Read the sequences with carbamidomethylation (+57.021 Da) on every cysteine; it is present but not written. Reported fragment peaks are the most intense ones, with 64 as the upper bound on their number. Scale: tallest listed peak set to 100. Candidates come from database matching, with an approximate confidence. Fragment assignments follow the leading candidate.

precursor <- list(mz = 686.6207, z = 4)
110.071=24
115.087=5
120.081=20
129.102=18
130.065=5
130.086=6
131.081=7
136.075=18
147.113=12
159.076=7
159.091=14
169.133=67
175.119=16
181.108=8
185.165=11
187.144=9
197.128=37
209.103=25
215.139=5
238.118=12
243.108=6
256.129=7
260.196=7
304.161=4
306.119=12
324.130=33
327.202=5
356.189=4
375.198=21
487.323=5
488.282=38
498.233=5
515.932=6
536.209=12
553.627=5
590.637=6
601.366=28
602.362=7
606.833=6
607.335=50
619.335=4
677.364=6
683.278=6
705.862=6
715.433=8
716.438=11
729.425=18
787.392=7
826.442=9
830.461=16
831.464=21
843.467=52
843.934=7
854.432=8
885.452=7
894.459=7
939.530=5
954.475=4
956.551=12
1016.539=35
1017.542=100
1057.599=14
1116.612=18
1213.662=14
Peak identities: 175.119 y1, 304.161 y2, 375.198 y3, 488.282 y4, 601.366 y5, 729.425 y6, 843.467 y7, 956.551 y8, 1057.599 y9, 209.103 b2, 324.130 b3, 536.209 b5, 683.278 b6, 705.862 b12²⁺, 787.392 b13²⁺, 843.934 b14²⁺, 894.459 b15²⁺, 826.442 y7-NH3, 939.530 y8-NH3, 306.119 b3-H2O, 885.452 b15-H2O²⁺, 181.108 a2, 187.144 int(LT-CO), 197.128 int(LT-H2O), 215.139 int(LT), 243.108 int(NQ), 110.071 immonium H, 120.081 immonium F, 136.075 immonium Y, 159.091 immonium W
Best hit: HADPDFTKKLWAYLTINQLLAER (99%)
Mods: none
Calculated monoisotopic mass: 2742.4493 Da
Error: +1.6 ppm
Bond coverage: 15 of 22
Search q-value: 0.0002
Stretches of unproven order: H1-A2, P4-D5, T7-A12
Another precursor seems to contribute: GTPVWDLDNILK (2+), giving 147.113 y1, 159.076 b2, 256.129 b3, 260.196 y2, 487.323 y4, 715.433 y6, 830.461 y7, 1016.539 y8

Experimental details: The digestion used trypsin. Instrument: Q Exactive HF-X.